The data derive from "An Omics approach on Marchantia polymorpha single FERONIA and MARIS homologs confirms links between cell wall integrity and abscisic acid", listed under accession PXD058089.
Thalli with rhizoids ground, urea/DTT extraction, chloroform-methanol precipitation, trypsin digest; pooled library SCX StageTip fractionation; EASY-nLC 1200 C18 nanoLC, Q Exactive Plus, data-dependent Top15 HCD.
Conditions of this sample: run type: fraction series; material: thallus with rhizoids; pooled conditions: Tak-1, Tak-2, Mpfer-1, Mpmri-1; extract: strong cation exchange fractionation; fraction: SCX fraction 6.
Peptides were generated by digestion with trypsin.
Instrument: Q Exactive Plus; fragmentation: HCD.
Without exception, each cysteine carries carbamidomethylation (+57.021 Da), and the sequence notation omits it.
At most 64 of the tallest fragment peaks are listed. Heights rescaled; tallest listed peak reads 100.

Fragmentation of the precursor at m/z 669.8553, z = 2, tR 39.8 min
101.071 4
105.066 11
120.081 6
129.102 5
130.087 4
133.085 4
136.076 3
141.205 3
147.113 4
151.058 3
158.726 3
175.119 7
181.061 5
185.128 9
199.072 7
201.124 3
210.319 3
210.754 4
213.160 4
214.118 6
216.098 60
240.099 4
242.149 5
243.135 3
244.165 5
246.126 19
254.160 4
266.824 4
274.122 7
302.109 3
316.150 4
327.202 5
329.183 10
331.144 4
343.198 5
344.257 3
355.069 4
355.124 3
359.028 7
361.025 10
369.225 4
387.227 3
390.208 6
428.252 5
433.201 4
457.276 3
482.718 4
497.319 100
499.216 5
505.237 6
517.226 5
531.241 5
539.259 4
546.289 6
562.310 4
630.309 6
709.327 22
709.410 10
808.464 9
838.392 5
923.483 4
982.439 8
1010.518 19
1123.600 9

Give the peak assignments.
- y4, 497.319
- b2, 216.098
- y9, 1010.518
- b3, 329.183
- y6, 709.410
- y10, 1123.600
- y7, 808.464
- b2-NH3, 199.072
- b6, 630.309
- b5, 531.241
- y1-H2O, 129.102
- internal QI, 242.149
- y2, 244.165
- y10++, 562.310
- y1, 147.113
- y1-NH3, 130.087
- y8, 923.483
- Imm-Q, 101.071
- internal PR, 254.160
- internal ISD, 316.150
- internal IS, 201.124

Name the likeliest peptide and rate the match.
{"SQISDVPDPRPK": "firm, 99%"}

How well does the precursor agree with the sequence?
m/z calculated: 669.8542. Resulting error: +1.6 ppm.

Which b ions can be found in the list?
b2, b3, b5 and b6.

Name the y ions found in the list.
y1, y2, y4, y6, y7, y8, y9 and y10.

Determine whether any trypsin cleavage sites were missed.
No.